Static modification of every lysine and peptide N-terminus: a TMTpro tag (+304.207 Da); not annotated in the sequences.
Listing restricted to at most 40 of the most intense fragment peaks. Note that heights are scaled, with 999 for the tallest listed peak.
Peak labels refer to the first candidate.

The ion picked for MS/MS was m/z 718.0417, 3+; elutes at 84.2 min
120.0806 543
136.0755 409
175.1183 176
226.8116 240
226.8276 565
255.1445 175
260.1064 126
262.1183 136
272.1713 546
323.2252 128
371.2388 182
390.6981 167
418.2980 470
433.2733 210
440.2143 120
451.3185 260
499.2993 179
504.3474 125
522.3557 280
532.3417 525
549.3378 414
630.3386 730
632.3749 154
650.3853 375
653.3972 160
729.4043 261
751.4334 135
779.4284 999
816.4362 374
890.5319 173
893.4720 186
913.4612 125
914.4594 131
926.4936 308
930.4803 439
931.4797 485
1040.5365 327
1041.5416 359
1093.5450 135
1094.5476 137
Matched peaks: 451.3185 y1 +K; 522.3557 y2 +A; 653.3972 y3 +M; 893.4720 b5; 504.3474 y2-H2O; 1093.5450 b7-H2O; 1094.5476 b7-H2O 13C
First choice: M(ox)QEALMSLM(ox)QMAK
ID confidence: likely, 75%
Other contenders: M(ox)QEALM(ox)SLMQMAK - long shot, 15%
The fragments leave the site open.
Neutral mass: 2151.103 Da

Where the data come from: Proteolysis was carried out with trypsin. For these measurements the instrument was Orbitrap Fusion Lumos.